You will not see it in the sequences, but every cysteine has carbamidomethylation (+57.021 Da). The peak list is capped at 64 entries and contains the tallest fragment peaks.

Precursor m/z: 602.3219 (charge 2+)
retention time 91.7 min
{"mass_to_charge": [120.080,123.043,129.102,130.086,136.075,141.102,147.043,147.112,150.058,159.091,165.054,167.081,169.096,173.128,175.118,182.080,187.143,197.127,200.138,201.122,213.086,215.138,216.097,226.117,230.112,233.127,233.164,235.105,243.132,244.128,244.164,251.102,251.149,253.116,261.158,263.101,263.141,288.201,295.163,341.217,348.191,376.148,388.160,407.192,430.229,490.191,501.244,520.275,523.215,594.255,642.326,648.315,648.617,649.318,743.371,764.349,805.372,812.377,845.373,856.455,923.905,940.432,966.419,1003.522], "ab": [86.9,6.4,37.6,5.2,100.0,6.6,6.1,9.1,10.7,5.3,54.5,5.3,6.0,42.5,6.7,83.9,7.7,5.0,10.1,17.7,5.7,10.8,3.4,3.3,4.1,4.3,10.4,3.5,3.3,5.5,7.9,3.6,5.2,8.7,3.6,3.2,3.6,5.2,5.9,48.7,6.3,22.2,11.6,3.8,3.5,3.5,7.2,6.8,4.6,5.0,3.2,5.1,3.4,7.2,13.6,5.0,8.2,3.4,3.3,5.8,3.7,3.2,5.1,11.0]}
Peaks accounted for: 147.112 [y1 +K]; 244.164 [y2 +P]; 341.217 [y3 +P]; 642.326 [y5 +WD]; 743.371 [y6 +T]; 856.455 [y7 +L]; 1003.522 [y8 +F]; 201.122 [b2 +SI]; 348.191 [b3 +F]; 129.102 [y1-H2O]; 130.086 [y1-NH3]; 173.128 [a2]; 120.080 [F immonium]; 159.091 [W immonium]
Hits:
  SIFLTWDPPK, probability 0.99
PTMs: none
Formula: C59H86N12O15
Calculated mass: 1202.6336 Da
Error: -3.6 ppm
Share of listed intensity explained: 37%
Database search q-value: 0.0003
Protein: Titin (Ttn, A2ASS6)
Location: 15392-15401
Organism: Mus musculus
Neutral mass: 1202.629 Da
Residues the ladder does not order: S1-I2, W6-D7

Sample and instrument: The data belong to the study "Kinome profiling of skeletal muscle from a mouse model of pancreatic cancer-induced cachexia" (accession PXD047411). Organism: Mus musculus. Recorded for this sample: strain: C57BL/6J; material: quadriceps muscle; extract: multiplexed kinase inhibitor bead enrichment. Digestion protease: trypsin. Instrument used: Q Exactive HF. Fragmentation used: HCD.